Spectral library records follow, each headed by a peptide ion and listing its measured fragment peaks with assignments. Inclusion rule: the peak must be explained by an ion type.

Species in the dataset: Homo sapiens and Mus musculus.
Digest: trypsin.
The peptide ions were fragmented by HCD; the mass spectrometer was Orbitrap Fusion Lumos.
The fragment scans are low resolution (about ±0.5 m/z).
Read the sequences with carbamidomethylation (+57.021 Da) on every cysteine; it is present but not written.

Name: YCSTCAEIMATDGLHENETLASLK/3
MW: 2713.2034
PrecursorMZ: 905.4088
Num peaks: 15
136.3 100 immonium Y
147.2 21 y1
242.3 26 y2-H2O
260.4 16 y2
296.2 24 a2
324.3 97 b2
347.4 23 y3
411.4 27 b3
418.3 37 y4
531.6 20 y5
714.0 16 y13++
800.3 17 y15++
1022.1 19 y19++
1153.0 22 y21++
1196.2 96 y22++
ID confidence: 0.99